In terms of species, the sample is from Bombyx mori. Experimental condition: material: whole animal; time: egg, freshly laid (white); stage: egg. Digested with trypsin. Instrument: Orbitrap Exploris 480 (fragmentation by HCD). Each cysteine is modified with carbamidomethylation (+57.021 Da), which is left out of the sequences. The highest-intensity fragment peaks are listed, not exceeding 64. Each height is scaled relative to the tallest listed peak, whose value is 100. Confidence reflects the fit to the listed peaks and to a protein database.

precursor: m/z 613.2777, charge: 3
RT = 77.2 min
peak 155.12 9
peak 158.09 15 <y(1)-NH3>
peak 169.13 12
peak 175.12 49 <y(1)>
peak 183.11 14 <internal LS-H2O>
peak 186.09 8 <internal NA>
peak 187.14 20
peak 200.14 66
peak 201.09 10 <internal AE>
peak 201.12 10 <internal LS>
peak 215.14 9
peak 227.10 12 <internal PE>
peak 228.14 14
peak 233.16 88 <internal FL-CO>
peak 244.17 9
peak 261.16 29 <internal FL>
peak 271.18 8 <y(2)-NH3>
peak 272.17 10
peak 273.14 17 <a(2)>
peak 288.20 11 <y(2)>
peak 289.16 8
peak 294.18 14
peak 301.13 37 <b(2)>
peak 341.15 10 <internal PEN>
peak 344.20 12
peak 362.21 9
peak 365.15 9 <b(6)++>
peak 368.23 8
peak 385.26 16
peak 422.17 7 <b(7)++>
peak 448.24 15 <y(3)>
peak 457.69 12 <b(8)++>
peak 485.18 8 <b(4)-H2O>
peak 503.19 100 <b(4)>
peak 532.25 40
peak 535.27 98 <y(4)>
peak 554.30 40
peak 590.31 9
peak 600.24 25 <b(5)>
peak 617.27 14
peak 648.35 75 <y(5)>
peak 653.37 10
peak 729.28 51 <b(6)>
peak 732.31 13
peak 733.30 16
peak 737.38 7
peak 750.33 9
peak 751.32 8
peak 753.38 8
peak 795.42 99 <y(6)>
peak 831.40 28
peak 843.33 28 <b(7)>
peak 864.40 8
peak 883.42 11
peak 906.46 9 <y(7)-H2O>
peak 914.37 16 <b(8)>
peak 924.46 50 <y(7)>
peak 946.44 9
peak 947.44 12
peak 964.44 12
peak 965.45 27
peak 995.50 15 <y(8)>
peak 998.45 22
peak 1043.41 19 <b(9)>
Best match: HYSDPENAEFLSCIR
Reliability: 99%
Also possible: n/a
Mods: only the fixed ones; Chemical formula: C79H116N22O27S; Matched intensity: 65%; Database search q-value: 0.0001; Precursor neutral mass: 1836.811 Da; Residues whose order the peaks leave open: H1-Y2, S3-D4